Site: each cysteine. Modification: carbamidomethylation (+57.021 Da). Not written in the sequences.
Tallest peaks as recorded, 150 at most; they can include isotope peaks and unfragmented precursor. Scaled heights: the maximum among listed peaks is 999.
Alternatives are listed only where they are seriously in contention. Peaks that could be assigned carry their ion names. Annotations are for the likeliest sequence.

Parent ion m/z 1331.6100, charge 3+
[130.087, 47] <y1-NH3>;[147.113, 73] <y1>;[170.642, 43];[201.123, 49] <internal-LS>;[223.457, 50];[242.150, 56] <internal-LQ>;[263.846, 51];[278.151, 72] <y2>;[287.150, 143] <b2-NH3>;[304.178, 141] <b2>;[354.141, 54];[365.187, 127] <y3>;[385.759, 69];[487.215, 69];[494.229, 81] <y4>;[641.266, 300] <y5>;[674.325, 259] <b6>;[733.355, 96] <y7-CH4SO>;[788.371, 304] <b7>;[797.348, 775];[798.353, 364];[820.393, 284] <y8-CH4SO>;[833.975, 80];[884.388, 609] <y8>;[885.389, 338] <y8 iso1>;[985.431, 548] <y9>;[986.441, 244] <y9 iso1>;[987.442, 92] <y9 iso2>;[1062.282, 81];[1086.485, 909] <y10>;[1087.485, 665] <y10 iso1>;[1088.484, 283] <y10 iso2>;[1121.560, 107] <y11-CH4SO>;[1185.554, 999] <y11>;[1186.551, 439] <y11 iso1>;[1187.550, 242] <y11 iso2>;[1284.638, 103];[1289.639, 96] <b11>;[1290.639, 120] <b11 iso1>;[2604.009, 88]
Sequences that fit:
1. FRPASDNPYLQLSQEEEDLEMESVVTTSGVM[Oxidation]ESMK	90%
Modifications: oxidation on M31 | Intensity explained: 81% | Bond coverage: 13 of 34 | From protein: Protein GPR107 (GPR107, Q5VW38) | Position in protein: 546-580 | Residues the ladder does not order: F1-R2, P3-D6, P8-Q11, L12-V24, S28-V30

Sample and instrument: The sample is from Homo sapiens. Digestion of the proteins employed trypsin. Ions fragmented via HCD.